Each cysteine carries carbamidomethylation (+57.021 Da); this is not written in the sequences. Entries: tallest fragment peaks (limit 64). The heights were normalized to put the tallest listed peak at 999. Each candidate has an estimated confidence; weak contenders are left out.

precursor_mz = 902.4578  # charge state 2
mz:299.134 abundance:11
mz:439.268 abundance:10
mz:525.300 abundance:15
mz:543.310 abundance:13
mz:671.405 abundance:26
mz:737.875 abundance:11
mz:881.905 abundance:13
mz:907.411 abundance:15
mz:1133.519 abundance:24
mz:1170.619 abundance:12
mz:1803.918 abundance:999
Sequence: ALLSSAKPESSVDEGWK - very likely
Formula: C79H126N20O28; Calculated mass: 1802.9050 Da; Mass error: -2.2 ppm; Explained intensity: 6%; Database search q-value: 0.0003; Protein match: FAD-linked oxidoreductase (CCNA_01277, A0A0H3C651); Order not shown by the fragments: A1-A6, P8-E9, S10-K17
Explained peaks: [(907.411, "y(8)"), (543.310, "b(6)"), (671.405, "b(7)"), (525.300, "b(6)-H2O")]

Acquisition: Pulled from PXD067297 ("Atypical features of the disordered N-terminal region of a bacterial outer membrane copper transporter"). Sample species: Caulobacter vibrioides NA1000. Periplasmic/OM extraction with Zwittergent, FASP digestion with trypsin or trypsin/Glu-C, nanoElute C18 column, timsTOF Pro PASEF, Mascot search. Experimental condition: strain: NA1000; medium: PYE. The protein sample was treated with trypsin for digestion. MS used: timsTOF Pro.